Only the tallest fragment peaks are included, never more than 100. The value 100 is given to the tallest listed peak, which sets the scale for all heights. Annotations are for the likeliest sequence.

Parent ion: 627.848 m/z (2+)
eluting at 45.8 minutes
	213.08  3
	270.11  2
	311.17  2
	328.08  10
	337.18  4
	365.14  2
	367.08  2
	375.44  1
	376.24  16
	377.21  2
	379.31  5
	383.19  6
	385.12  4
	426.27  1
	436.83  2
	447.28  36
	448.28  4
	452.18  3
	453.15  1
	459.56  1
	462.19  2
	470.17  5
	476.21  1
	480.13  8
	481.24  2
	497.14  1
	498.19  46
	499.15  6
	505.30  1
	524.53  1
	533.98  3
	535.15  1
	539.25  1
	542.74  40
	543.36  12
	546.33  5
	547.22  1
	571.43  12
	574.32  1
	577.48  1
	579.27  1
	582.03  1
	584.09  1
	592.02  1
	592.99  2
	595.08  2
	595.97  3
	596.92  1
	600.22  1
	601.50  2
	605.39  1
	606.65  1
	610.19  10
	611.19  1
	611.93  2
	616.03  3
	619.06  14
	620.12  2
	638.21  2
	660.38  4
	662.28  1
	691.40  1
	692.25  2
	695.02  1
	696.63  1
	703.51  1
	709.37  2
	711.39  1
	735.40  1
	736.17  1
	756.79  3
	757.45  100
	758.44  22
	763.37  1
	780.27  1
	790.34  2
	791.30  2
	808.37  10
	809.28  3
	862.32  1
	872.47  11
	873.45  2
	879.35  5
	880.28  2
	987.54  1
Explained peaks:
ion	m/z
y1	376.24
y1 M+1	377.21
y5(2+)	379.31
b4	383.19
y2	447.28
y2 M+1	448.28
a5	470.17
b5-H2O	480.13
b5-H2O M+1	481.24
b5	498.19
b5 M+1	499.15
y8(2+)	542.74
y3	546.33
y3 M+1	547.22
y9(2+)	571.43
p-H2O(2+)	619.06
y4	660.38
b7-NH3	692.25
b7	709.37
y5	757.45
y5 M+1	758.44
b8-H2O	790.34
b8-NH3	791.30
b8	808.37
b8 M+1	809.28
y6	872.47
y6 M+1	873.45
b9	879.35
b9 M+1	880.28
Hits:
1. LGPDDPNVAK(+229.16) [0.99]
Modifications: a TMT 6/10/11-plex tag on K10
Monoisotopic mass: 1253.6819 Da
Share of listed intensity explained: 75%
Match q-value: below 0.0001
Neutral mass: 1253.681 Da
Order taken from the database: P3-D4

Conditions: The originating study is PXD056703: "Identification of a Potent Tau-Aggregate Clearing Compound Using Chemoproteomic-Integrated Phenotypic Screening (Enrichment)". The sample was sourced from Homo sapiens. Sample details: strain: SH-SY5Y; material: cell lysate; extract: streptavidin enrichment of probe-labelled proteins. Enzymatic digestion was performed using trypsin. The instrument was Orbitrap Fusion Lumos, and the fragmentation method was CID. Fragment tolerance: 0.5 m/z.